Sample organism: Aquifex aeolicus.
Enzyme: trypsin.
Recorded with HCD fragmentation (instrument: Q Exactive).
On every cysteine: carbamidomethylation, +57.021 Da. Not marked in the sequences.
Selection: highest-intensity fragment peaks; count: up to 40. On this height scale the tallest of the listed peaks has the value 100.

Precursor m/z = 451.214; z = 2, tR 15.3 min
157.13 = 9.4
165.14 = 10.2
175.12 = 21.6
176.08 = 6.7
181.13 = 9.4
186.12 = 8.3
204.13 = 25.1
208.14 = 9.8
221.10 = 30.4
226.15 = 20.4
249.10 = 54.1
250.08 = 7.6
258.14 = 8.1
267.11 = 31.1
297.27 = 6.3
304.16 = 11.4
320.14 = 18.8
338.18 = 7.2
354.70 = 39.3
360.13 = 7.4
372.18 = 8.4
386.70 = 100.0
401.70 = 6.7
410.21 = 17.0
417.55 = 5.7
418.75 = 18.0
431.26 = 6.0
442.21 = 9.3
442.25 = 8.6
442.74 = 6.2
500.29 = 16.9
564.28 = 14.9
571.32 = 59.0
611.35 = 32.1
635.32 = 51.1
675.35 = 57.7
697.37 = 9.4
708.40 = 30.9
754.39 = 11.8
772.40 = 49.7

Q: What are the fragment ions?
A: 571.32 (y5-64), 249.10 (b2-18), 635.32 (y5), 267.11 (b2), 175.12 (y1), 320.14 (b3-18), 500.29 (y4-64), 564.28 (y4), 304.16 (y2), 442.21 (p-18^2)

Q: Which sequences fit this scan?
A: EHALM(+15.99)ER
P(correct): 0.98

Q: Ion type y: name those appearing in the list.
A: y1, y2, y4 and y5.

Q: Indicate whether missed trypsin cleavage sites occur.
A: No missed sites.

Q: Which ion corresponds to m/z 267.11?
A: The identity of the m/z 267.11 peak is b2: the first 2 residues (EH), charge 1+.

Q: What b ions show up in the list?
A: b2.